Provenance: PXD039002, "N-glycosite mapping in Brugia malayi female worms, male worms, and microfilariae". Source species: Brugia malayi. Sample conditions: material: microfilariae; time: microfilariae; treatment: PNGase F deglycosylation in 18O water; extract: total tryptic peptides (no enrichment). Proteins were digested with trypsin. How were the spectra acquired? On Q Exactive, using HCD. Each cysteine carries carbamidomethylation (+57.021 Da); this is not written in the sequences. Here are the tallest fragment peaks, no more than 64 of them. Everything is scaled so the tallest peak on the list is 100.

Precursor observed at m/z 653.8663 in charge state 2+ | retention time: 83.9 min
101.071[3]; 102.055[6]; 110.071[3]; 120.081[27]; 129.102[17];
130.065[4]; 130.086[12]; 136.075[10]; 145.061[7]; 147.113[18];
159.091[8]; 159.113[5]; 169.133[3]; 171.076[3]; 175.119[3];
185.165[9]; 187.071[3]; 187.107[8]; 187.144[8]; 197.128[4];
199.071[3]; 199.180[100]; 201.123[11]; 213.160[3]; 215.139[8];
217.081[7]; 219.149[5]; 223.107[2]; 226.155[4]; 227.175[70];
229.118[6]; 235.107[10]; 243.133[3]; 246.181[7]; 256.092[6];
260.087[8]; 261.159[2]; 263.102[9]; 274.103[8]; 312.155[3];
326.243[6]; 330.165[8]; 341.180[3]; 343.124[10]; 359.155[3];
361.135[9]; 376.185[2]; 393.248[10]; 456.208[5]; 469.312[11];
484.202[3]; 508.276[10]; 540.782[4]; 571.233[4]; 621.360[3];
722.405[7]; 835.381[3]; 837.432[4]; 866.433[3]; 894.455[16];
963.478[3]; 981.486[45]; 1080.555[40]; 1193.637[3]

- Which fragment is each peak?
  147.11 (y1 +K), 246.18 (y2 +V), 393.25 (y3 +F), 508.28 (y4 +D), 621.36 (y5 +I), 722.41 (y6 +T), 837.43 (y7 +D), 894.46 (y8 +G), 981.49 (y9 +S), 1080.56 (y10 +V), 540.78 (y10++), 1193.64 (y11 +L), 227.18 (b2 +LL), 326.24 (b3 +V), 129.10 (y1-H2O), 130.09 (y1-NH3), 963.48 (y9-H2O), 199.18 (a2), 145.06 (internal SG), 159.11 (internal VS-CO), 185.17 (internal LV-CO), 187.11 (internal VS), 187.14 (internal TI-CO), 197.13 (internal TI-H2O), 199.07 (internal DT-H2O), 201.12 (internal ID-CO), 213.16 (internal LV), 215.14 (internal TI), 217.08 (internal DT), 229.12 (internal ID), 235.11 (internal DF-CO), 256.09 (internal GDT-H2O), 260.09 (internal SGD), 263.10 (internal DF), 274.10 (internal GDT), 312.16 (internal DTI-H2O), 330.17 (internal DTI), 359.16 (internal VSGD), 361.14 (internal SGDT), 376.19 (internal IDF), 120.08 (Imm-F)

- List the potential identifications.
  LLVSGDTIDFVK (very strong)

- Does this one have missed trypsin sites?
  None.

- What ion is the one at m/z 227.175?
  The ion at m/z 227.175 is b2, corresponding to the first 2 residues (LL), charge 1+.

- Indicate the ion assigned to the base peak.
  The ion at m/z 199.180 is a2, corresponding to the first 2 residues (LL), charge 1+, minus CO.